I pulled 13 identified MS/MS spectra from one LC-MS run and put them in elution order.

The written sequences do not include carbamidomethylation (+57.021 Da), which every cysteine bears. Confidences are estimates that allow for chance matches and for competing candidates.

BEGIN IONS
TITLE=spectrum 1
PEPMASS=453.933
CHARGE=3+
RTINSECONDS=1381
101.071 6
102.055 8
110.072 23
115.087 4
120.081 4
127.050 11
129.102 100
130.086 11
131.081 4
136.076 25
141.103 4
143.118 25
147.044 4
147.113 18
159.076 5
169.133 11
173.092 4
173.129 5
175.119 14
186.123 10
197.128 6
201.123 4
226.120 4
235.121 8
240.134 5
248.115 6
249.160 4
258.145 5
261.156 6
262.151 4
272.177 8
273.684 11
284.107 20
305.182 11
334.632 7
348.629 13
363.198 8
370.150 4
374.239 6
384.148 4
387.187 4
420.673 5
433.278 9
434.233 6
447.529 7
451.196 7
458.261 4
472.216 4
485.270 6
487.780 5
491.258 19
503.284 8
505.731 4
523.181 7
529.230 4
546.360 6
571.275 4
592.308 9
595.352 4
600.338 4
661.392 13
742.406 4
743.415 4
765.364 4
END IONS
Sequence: GIKEATVDIKGTK
Probability correct: 0.99
Modifications: none; Backbone bonds with an ion: 7 of 12; Precursor neutral mass: 1358.777 Da
Peak annotations:
147.113: y(1)
305.182: y(3)
433.278: y(4)
546.360: y(5)
273.684: y(5)++
661.392: y(6)
595.352: y(11)++
600.338: b(6)
129.102: y(1)-H2O
130.086: y(1)-NH3
458.261: y(9)-NH3++
141.103: b(3)-H2O++
143.118: a(2)
387.187: internal ATVD
102.055: immonium E

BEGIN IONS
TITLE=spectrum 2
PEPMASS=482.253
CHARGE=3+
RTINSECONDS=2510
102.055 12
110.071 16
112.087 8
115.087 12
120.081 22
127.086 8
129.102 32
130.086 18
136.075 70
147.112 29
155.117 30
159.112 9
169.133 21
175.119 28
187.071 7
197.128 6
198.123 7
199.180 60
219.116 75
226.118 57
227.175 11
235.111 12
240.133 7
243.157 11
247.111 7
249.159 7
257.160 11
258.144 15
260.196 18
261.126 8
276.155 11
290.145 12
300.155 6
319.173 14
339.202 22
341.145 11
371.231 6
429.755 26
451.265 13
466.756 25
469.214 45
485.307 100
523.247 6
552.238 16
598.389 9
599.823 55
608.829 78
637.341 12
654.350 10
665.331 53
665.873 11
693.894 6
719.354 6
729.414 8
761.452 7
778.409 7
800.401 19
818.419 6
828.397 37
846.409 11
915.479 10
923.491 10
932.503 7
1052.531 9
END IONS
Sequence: M[Oxidation]VPQDVRDLVEK
Probability correct: 0.90
Modifications: oxidation on M1; Backbone bonds with an ion: 4 of 11; Precursor neutral mass: 1443.737 Da
Peak annotations:
147.112: y(1)
276.155: y(2)
429.755: y(7)++
599.823: y(10)++
247.111: b(2)
129.102: y(1)-H2O
130.086: y(1)-NH3
258.144: y(2)-H2O
523.247: b(5)-CH4SO
219.116: a(2)
102.055: immonium E
112.087: immonium R-NH3
Likely interfering peptide: ESNRPVYIPQIK, 3+, precursor 481.94. Ions: y(2) 260.196, y(4) 485.307, y(5) 598.389, y(6) 761.452, b(7) 846.409

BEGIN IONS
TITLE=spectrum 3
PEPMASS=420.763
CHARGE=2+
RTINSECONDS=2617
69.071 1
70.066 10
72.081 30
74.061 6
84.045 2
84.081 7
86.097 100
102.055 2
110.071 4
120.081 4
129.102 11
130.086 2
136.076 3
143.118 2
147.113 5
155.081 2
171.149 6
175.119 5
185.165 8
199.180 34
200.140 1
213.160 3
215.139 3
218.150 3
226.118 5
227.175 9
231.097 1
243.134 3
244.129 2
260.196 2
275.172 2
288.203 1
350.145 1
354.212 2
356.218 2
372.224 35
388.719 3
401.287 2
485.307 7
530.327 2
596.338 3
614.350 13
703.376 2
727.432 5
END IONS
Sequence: LLELPGAK
Probability correct: 0.99
Modifications: none; Backbone bonds with an ion: 7 of 7; Precursor neutral mass: 839.511 Da
Peak annotations:
147.113: y(1)
218.150: y(2)
275.172: y(3)
372.224: y(4)
485.307: y(5)
614.350: y(6)
727.432: y(7)
227.175: b(2)
356.218: b(3)
129.102: y(1)-H2O
130.086: y(1)-NH3
200.140: y(2)-H2O
354.212: y(4)-H2O
596.338: y(6)-H2O
199.180: a(2)
155.081: internal PG
215.139: internal LE-CO
226.118: internal PGA
243.134: internal LE
70.066: immonium P
84.045: immonium E-H2O
84.081: immonium K-NH3
86.097: immonium L/I
102.055: immonium E

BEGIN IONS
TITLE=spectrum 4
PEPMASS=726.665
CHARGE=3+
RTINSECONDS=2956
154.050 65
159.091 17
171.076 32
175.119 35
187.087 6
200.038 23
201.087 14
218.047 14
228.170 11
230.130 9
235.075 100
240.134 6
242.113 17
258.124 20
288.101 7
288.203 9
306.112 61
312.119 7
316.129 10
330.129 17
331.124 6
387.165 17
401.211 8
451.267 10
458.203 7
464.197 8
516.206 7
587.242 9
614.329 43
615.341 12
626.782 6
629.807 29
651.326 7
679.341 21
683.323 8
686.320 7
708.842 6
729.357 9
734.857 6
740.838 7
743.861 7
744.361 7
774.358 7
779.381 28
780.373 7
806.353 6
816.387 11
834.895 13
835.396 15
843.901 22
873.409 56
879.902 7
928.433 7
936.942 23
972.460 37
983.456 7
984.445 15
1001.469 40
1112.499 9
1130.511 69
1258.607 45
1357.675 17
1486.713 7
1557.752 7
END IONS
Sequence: SM[Oxidation]AWEAEVKEQGSDYYIR
Probability correct: 0.99
Modifications: oxidation on M2; Backbone bonds with an ion: 16 of 17; Protein match: SirA-like protein (Moth_0124, Q2RM76); Precursor neutral mass: 2176.973 Da
Peak annotations:
175.119: y(1)
288.203: y(2)
451.267: y(3)
614.329: y(4)
729.357: y(5)
816.387: y(6)
873.409: y(7)
1001.469: y(8)
1130.511: y(9)
1258.607: y(10)
629.807: y(10)++
1357.675: y(11)
679.341: y(11)++
1486.713: y(12)
743.861: y(12)++
1557.752: y(13)
779.381: y(13)++
843.901: y(14)++
936.942: y(15)++
972.460: y(16)++
235.075: b(2)
306.112: b(3)
983.456: y(8)-H2O
984.445: y(8)-NH3
1112.499: y(9)-H2O
734.857: y(12)-H2O++
834.895: y(14)-H2O++
835.396: y(14)-NH3++
928.433: y(15)-NH3++
171.076: b(2)-CH4SO
242.113: b(3)-CH4SO
288.101: b(3)-H2O
201.087: internal EA
228.170: internal VK
230.130: internal AW-CO
258.124: internal AW
312.119: internal EAE-H2O
316.129: internal WE
330.129: internal EAE
387.165: internal AWE
458.203: internal AWEA
516.206: internal WEAE
159.091: immonium W
744.361: y(12)++ isotope

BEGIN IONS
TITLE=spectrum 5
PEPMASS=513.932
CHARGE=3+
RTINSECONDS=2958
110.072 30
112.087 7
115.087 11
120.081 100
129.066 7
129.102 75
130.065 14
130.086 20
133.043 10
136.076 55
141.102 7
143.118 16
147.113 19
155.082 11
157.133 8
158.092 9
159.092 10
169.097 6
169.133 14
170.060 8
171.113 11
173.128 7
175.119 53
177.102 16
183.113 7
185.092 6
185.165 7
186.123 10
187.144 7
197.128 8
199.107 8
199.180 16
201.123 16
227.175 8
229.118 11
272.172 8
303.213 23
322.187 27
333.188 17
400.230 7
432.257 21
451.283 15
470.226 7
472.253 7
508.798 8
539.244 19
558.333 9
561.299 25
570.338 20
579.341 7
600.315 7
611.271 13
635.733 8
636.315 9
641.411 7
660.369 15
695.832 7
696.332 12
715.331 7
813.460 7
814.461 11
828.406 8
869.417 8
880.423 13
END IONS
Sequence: APSPDAPPFVEVGTR
Probability correct: 0.99
Modifications: none; Backbone bonds with an ion: 7 of 14; Precursor neutral mass: 1538.774 Da
Peak annotations:
175.119: y(1)
333.188: y(3)
432.257: y(4)
561.299: y(5)
660.369: y(6)
169.097: b(2)
539.244: b(6)
880.423: b(9)
158.092: y(1)-NH3
141.102: a(2)
112.087: immonium R-NH3
120.081: immonium F

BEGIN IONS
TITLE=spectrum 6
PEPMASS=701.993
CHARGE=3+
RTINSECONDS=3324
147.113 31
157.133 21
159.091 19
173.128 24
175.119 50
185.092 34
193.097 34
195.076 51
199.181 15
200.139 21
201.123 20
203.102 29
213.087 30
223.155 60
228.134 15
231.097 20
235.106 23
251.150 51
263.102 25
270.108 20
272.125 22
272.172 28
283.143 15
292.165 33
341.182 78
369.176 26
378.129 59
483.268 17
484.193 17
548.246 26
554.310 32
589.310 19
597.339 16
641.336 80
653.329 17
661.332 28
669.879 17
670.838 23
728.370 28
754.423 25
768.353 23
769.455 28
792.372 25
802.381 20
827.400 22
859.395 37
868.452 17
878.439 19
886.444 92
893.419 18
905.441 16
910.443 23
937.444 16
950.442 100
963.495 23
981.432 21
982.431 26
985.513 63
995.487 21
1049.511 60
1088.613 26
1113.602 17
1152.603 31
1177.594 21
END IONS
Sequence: ETGVDFDYKVGTMIEM[Oxidation]PR
Probability correct: 0.99
Modifications: oxidation on M16; Backbone bonds with an ion: 12 of 17; Precursor neutral mass: 2102.957 Da
Peak annotations:
175.119: y(1)
272.172: y(2)
548.246: y(4)
661.332: y(5)
792.372: y(6)
893.419: y(7)
950.442: y(8)
1049.511: y(9)
589.310: y(10)++
670.838: y(11)++
859.395: y(14)++
937.444: y(16)++
231.097: b(2)
728.370: y(6)-CH4SO
886.444: y(8)-CH4SO
985.513: y(9)-CH4SO
1113.602: y(10)-CH4SO
827.400: y(14)-CH4SO++
905.441: y(16)-CH4SO++
213.087: b(2)-H2O
270.108: b(3)-H2O
369.176: b(4)-H2O
203.102: a(2)
272.125: internal GVD
378.129: internal DFD

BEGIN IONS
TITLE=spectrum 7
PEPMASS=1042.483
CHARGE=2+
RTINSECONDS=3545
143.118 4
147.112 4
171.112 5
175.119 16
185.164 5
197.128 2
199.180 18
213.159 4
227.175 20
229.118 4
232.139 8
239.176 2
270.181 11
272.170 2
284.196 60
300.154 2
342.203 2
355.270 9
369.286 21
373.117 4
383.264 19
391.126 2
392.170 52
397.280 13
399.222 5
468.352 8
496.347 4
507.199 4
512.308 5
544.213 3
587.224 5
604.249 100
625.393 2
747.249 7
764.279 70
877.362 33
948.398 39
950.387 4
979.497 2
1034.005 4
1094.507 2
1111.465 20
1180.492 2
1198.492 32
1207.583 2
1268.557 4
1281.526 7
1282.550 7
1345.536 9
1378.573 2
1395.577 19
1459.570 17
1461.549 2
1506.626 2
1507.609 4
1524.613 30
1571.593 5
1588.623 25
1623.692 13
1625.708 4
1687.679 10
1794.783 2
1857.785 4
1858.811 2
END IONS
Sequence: ILGLVENM[Oxidation]SYALCPDCGR
Probability correct: 0.99
Modifications: oxidation on M8; Backbone bonds with an ion: 16 of 17; Precursor neutral mass: 2082.951 Da
Peak annotations:
175.119: y(1)
232.139: y(2)
392.170: y(3)
507.199: y(4)
604.249: y(5)
764.279: y(6)
877.362: y(7)
948.398: y(8)
1111.465: y(9)
1198.492: y(10)
1345.536: y(11)
1459.570: y(12)
1588.623: y(13)
1687.679: y(14)
1857.785: y(16)
227.175: b(2)
284.196: b(3)
397.280: b(4)
496.347: b(5)
625.393: b(6)
587.224: y(5)-NH3
747.249: y(6)-NH3
1180.492: y(10)-H2O
1281.526: y(11)-CH4SO
1395.577: y(12)-CH4SO
1524.613: y(13)-CH4SO
1571.593: y(13)-NH3
1623.692: y(14)-CH4SO
199.180: a(2)
369.286: a(4)
468.352: a(5)
143.118: internal LG-CO
171.112: internal LG
185.164: internal LV-CO
213.159: internal LV
229.118: internal VE
270.181: internal GLV
342.203: internal LVE
373.117: internal CPD
383.264: internal LGLV
391.126: internal ENM[Oxidation]
399.222: internal GLVE

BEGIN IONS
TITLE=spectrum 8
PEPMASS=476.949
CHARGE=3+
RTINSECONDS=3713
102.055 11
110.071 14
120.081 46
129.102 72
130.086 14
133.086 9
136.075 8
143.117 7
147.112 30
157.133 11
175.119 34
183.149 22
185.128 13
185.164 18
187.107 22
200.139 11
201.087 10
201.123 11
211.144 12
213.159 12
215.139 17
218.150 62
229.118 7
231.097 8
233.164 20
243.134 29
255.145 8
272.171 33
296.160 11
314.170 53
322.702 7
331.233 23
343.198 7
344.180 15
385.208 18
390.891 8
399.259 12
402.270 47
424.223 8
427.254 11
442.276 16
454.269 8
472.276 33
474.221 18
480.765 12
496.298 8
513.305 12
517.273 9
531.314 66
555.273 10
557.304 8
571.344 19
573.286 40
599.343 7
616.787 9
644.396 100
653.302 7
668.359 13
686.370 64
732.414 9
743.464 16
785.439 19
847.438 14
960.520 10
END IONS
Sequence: DVKTELVLEAIAK
Probability correct: 0.99
Modifications: none; Backbone bonds with an ion: 9 of 12; Protein match: Trigger factor (tig, Q2RL32); Precursor neutral mass: 1427.825 Da
Peak annotations:
147.112: y(1)
218.150: y(2)
331.233: y(3)
402.270: y(4)
531.314: y(5)
644.396: y(6)
322.702: y(6)++
743.464: y(7)
343.198: b(3)
573.286: b(5)
686.370: b(6)
785.439: b(7)
129.102: y(1)-H2O
130.086: y(1)-NH3
200.139: y(2)-H2O
201.123: y(2)-NH3
513.305: y(5)-H2O
555.273: b(5)-H2O
668.359: b(6)-H2O
187.107: a(2)
157.133: internal AI-CO
185.128: internal AI
185.164: internal LV-CO
201.087: internal EA
213.159: internal LV
215.139: internal EL-CO
231.097: internal TE
243.134: internal EL
296.160: internal LEA-H2O
314.170: internal LEA
344.180: internal TEL
385.208: internal EAIA
427.254: internal LEAI
472.276: internal KTEL
102.055: immonium E

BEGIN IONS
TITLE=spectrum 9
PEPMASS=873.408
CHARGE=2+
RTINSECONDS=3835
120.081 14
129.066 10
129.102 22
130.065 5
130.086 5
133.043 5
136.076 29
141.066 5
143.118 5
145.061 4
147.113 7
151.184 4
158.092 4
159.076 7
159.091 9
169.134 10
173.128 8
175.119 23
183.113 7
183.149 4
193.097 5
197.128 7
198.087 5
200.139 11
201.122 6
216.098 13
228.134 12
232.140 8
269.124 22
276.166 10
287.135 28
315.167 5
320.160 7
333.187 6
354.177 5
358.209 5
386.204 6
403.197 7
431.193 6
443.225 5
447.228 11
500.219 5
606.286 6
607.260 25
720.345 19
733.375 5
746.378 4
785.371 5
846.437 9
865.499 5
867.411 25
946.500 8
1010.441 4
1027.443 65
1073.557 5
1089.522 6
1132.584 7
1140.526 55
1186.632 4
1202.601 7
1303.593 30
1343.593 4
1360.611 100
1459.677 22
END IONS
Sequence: ASQVGYLCFLCNTGR
Probability correct: 0.99
Modifications: only the fixed ones; Backbone bonds with an ion: 13 of 14; Protein match: Transcriptional regulator, LacI family (Moth_0629, Q2RKT1); Precursor neutral mass: 1744.801 Da
Peak annotations:
175.119: y(1)
232.140: y(2)
333.187: y(3)
447.228: y(4)
607.260: y(5)
720.345: y(6)
867.411: y(7)
1027.443: y(8)
1140.526: y(9)
1303.593: y(10)
1360.611: y(11)
1459.677: y(12)
159.076: b(2)
287.135: b(3)
386.204: b(4)
443.225: b(5)
606.286: b(6)
158.092: y(1)-NH3
1343.593: y(11)-NH3
785.371: y(13)-H2O++
141.066: b(2)-H2O
269.124: b(3)-H2O
358.209: a(4)
198.087: internal SQ-H2O
200.139: internal QV-CO
216.098: internal SQ
228.134: internal QV
315.167: internal SQV
320.160: internal VGY
120.081: immonium F
133.043: immonium C(cam)
136.076: immonium Y

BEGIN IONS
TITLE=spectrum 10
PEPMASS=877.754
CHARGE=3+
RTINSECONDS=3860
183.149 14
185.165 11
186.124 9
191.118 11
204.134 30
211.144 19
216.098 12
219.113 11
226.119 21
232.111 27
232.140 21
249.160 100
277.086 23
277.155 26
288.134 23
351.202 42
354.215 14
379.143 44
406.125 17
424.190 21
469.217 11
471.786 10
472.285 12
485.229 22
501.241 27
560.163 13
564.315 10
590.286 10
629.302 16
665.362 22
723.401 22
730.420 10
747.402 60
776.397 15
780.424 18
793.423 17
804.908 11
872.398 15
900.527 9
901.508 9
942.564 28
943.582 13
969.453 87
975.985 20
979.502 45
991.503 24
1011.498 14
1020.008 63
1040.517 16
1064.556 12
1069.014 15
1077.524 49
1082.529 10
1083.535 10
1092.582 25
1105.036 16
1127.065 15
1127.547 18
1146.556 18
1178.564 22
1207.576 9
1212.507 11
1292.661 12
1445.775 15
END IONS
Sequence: FACVDGPEFDGHEIDWQLALRR
Probability correct: 0.90
Modifications: only the fixed ones; Backbone bonds with an ion: 8 of 21; Precursor neutral mass: 2630.240 Da
Peak annotations:
942.564: y(7)
471.786: y(7)++
747.402: y(12)++
804.908: y(13)++
991.503: y(16)++
1020.008: y(17)++
1077.524: y(18)++
1127.065: y(19)++
219.113: b(2)
379.143: b(3)
1011.498: y(17)-NH3++
1069.014: y(18)-NH3++
191.118: a(2)
472.285: y(7)++ isotope

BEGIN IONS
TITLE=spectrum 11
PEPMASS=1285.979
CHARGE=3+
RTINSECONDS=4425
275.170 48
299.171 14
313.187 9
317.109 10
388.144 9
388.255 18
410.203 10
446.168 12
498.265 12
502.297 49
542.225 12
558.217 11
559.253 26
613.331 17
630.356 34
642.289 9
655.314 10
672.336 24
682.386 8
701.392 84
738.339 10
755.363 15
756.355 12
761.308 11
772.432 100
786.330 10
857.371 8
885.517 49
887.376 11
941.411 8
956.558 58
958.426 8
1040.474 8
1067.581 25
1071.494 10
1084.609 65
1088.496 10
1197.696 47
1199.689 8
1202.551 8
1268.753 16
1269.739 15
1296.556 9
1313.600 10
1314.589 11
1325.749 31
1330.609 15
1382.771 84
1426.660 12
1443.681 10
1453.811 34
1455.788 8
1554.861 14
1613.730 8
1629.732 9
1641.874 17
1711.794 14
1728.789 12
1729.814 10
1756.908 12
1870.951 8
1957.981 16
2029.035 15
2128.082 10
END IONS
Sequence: IMENALTSNNNQIDAVVASNDSTAGGAIQALAAQNLAGK
Probability correct: 0.99
Modifications: none; Backbone bonds with an ion: 28 of 38; Protein match: D-xylose-binding periplasmic protein (Moth_2022, Q2RGX1); Precursor neutral mass: 3854.915 Da
Peak annotations:
275.170: y(3)
388.255: y(4)
502.297: y(5)
630.356: y(6)
701.392: y(7)
772.432: y(8)
885.517: y(9)
956.558: y(10)
1084.609: y(11)
1197.696: y(12)
1268.753: y(13)
1325.749: y(14)
1382.771: y(15)
1453.811: y(16)
1554.861: y(17)
1641.874: y(18)
1756.908: y(19)
1870.951: y(20)
1957.981: y(21)
2029.035: y(22)
2128.082: y(23)
559.253: b(5)
672.336: b(6)
1088.496: b(10)
1202.551: b(11)
1330.609: b(12)
1443.681: b(13)
1629.732: b(15)
1728.789: b(16)
613.331: y(6)-NH3
1067.581: y(11)-NH3
542.225: b(5)-NH3
655.314: b(6)-NH3
755.363: b(7)-H2O
756.355: b(7)-NH3
1071.494: b(10)-NH3
1313.600: b(12)-NH3
1426.660: b(13)-NH3
1711.794: b(16)-NH3
299.171: internal NAL
313.187: internal AIQ
317.109: internal SND
388.144: internal ASND
446.168: internal MENA

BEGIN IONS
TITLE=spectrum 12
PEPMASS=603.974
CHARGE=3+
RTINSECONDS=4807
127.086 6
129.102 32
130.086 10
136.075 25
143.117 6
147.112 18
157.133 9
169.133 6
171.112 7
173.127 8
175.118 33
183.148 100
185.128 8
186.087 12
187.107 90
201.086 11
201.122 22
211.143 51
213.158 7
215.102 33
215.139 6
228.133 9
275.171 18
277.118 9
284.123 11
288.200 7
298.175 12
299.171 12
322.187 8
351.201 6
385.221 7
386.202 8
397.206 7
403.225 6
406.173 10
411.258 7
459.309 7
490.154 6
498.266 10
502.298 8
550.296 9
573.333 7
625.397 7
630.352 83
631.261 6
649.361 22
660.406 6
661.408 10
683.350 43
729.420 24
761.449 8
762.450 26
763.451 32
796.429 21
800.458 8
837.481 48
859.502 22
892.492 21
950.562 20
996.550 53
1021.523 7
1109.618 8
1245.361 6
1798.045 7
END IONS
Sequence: DVSLSTMFEAVGAVQAGK
Probability correct: 0.99
Modifications: none; Backbone bonds with an ion: 9 of 17; Precursor neutral mass: 1808.900 Da
Peak annotations:
147.112: y(1)
275.171: y(3)
403.225: y(4)
502.298: y(5)
573.333: y(6)
630.352: y(7)
729.420: y(8)
800.458: y(9)
215.102: b(2)
129.102: y(1)-H2O
130.086: y(1)-NH3
386.202: y(4)-NH3
284.123: b(3)-H2O
397.206: b(4)-H2O
187.107: a(2)
228.133: internal AVG
299.171: internal AVQ
Likely interfering peptide: LRELLPDLPLVVEFR, 3+, precursor 603.69. Ions: y(1) 175.118, y(2) 322.187, y(4) 550.296, b(5) 625.397, y(5) 649.361, y(6) 762.450, b(7) 837.481, y(7) 859.502, b(8) 950.562

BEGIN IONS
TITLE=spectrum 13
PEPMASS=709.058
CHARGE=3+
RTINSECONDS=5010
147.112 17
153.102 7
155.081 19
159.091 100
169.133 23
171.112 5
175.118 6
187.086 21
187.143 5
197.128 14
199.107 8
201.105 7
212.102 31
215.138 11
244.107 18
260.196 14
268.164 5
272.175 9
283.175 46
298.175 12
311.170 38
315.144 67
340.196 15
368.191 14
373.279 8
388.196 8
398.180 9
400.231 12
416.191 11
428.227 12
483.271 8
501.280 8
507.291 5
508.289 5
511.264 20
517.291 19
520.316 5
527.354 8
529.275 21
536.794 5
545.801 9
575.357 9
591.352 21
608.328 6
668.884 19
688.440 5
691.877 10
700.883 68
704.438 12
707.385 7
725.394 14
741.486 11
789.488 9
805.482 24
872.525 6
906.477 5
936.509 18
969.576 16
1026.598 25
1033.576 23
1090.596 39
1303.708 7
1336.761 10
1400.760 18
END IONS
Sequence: AGWITPVPGGVGPMTIAM[Oxidation]LLK
Probability correct: 0.98
Modifications: oxidation on M18; Backbone bonds with an ion: 14 of 20; Protein match: Bifunctional protein FolD (folD, Q2RIB4); Precursor neutral mass: 2124.152 Da
Peak annotations:
147.112: y(1)
260.196: y(2)
373.279: y(3)
187.143: y(3)++
520.316: y(4)
591.352: y(5)
704.438: y(6)
805.482: y(7)
1033.576: y(9)
517.291: y(9)++
1090.596: y(10)
545.801: y(10)++
1303.708: y(13)
1400.760: y(14)
700.883: y(14)++
315.144: b(3)
428.227: b(4)
529.275: b(5)
725.394: b(7)
527.354: y(5)-CH4SO
741.486: y(7)-CH4SO
872.525: y(8)-CH4SO
969.576: y(9)-CH4SO
508.289: y(9)-H2O++
1026.598: y(10)-CH4SO
536.794: y(10)-H2O++
1336.761: y(14)-CH4SO
668.884: y(14)-CH4SO++
691.877: y(14)-H2O++
511.264: b(5)-H2O
707.385: b(7)-H2O
400.231: a(4)
501.280: a(5)
155.081: internal PG
169.133: internal PV-CO
171.112: internal TP-CO
197.128: internal PV
199.107: internal TP
212.102: internal PGG
215.138: internal IT
244.107: internal GW
298.175: internal TPV
311.170: internal VPGG
368.191: internal PGGVG
507.291: internal PVPGGV
159.091: immonium W

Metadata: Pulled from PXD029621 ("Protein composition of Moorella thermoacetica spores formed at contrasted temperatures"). Sample organism: Moorella thermoacetica ATCC 39073. The study asks how sporulation temperature affects the structure and protein composition of Moorella thermoacetica spores. Spores were produced at the optimal (55 °C) or low-limit (45 °C) temperature, and total spore protein extracts were compared by label-free shotgun proteomics on three biological replicates per temperature. The sample: strain: ATCC 39073; material: spores; treatment: sporulation at 55 °C; medium: meat liver agar; extract: total spore protein extract. The proteins were cleaved with trypsin. For these measurements the instrument was Exactive Plus and fragmentation was done by HCD.